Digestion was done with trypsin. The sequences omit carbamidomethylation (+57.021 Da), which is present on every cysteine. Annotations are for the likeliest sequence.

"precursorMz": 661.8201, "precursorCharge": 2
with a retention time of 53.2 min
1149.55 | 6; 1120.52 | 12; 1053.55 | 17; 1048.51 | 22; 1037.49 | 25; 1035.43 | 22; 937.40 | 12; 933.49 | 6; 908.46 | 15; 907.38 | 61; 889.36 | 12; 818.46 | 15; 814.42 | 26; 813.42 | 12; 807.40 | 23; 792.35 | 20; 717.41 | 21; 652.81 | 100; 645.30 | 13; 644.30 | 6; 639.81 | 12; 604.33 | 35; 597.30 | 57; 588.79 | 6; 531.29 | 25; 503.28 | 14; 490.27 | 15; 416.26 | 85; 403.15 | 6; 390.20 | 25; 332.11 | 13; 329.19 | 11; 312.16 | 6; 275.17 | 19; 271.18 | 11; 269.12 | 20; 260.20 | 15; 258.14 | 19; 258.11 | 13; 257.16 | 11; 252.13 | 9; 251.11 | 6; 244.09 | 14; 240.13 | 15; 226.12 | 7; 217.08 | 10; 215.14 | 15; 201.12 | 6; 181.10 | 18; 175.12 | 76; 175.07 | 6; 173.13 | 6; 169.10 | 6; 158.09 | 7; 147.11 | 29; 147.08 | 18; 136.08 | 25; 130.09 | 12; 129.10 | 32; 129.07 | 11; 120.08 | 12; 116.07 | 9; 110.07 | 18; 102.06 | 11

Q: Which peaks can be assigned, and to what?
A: 652.81 (parent-18^2), 416.26 (y3), 175.12 (y1), 907.38 (b7), 597.30 (y9^2), 531.29 (y4), 1037.49 (y8), 807.40 (y6), 1035.43 (b8), 269.12 (b2-17), 792.35 (b6), 244.09 (internal DQ), 645.30 (b5-18), 120.08 (Imm-F), 889.36 (b7-18), 102.06 (a1), 271.18 (y2-17), 158.09 (y1-17), 588.79 (y9-17^2)

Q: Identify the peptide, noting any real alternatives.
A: ERETFEDQIR [0.99]

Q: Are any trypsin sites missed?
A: Uncut after R2; total 1.

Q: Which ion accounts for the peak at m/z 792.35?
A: m/z 792.35 is due to b6, that is, the first 6 residues (ERETFE), charge 1+.